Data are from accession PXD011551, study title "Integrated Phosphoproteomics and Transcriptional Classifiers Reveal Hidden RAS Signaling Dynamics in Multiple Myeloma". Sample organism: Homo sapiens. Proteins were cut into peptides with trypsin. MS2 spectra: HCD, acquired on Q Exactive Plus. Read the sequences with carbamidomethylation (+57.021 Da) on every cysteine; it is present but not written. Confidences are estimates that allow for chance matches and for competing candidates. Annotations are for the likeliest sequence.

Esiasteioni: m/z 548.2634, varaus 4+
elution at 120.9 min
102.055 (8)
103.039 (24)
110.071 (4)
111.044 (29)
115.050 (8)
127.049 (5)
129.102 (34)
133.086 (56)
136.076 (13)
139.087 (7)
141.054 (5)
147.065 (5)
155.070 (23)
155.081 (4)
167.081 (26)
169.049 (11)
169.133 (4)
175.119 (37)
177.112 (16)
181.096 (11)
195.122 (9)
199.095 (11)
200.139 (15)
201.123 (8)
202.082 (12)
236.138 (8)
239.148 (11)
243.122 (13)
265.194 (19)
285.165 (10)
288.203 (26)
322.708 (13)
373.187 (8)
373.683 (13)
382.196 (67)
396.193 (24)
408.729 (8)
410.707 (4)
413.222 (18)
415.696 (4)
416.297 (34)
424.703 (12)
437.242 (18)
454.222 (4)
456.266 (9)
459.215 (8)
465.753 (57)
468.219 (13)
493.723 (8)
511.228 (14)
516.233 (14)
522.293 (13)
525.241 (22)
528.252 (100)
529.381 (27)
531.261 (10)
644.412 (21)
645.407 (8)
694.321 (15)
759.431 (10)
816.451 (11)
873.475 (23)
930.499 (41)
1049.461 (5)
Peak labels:
175.119: y1
288.203: y2
416.297: y3
529.381: y4
265.194: y4 2+
644.412: y5
322.708: y5 2+
759.431: y6
816.451: y7
408.729: y7 2+
873.475: y8
437.242: y8 2+
930.499: y9
465.753: y9 2+
522.293: y10 2+
285.165: b2
413.222: b3
528.252: b4
200.139: y3-NH3 2+
511.228: b4-NH3
694.321: b6-H3PO4
424.703: b8-H3PO4 2+
468.219: b9-H3PO4 2+
525.241: b10-H3PO4 2+
115.050: int(GG)
155.081: int(PG)
202.082: int(SN)
Likeliest peptide: RQQDPS(+79.97)PGSNLGGGDDLKLR - almost certain
Modified residues: phosphorylation on S6
Elemental formula: C86H145N30O35P
Calculated mass: 2189.0226 Da
Precursor error: +0.9 ppm
Explained intensity: 53%
Backbone bonds with an ion: 13 of 19
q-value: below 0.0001
Protein: Isoform 2 of Core-binding factor subunit beta (CBFB, Q13951-2)
Residues: 168-187
Protein's organism: Homo sapiens